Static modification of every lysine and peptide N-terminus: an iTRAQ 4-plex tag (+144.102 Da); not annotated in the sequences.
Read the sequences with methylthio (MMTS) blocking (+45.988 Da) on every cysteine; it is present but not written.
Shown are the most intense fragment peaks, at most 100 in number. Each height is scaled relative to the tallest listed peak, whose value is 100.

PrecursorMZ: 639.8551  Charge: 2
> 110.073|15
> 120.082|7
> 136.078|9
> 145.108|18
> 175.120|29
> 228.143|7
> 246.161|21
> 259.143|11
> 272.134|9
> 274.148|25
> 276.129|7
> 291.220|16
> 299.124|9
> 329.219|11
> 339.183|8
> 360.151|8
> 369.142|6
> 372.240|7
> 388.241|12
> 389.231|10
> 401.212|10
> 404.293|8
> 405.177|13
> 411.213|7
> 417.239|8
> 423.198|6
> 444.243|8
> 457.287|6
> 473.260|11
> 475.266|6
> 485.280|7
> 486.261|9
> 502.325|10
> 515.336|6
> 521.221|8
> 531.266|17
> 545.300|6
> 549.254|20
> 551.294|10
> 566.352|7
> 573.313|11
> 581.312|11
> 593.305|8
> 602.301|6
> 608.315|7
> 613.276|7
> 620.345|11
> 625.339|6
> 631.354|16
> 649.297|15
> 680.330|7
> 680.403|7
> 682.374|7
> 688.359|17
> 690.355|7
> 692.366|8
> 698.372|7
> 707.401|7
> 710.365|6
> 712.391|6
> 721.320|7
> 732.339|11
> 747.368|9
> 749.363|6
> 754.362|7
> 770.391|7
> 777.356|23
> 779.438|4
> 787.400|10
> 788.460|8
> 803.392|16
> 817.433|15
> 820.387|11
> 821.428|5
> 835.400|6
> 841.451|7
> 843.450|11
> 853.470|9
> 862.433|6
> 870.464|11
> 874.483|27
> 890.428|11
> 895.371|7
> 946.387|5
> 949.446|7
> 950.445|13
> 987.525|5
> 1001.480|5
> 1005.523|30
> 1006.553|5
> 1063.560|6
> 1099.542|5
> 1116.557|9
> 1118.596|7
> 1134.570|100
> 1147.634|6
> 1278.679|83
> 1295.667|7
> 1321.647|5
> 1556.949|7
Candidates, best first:
#1 EMGSVELLTR	90%
PTMs: only the fixed ones | Elemental formula: C51[13C]3H95N14[15N]O18S | Monoisotopic mass: 1277.6771 Da | Precursor mass error: +14.5 ppm | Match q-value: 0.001 | Taxon: Acidithiobacillus ferrooxidans
Peak annotations: 145.108 [tag ion] | 175.120 [y1] | 246.161 [a1] | 259.143 [y2-NH3] | 274.148 [b1] | 502.325 [y4] | 549.254 [b4] | 777.356 [b6] | 862.433 [a7] | 874.483 [y8] | 890.428 [b7] | 987.525 [y9-H2O] | 1005.523 [y9]

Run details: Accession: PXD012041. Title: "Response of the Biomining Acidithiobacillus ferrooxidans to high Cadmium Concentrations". Biological source: Acidithiobacillus ferrooxidans ATCC 53993. Protease for the digest: trypsin. Instrument: TripleTOF 5600.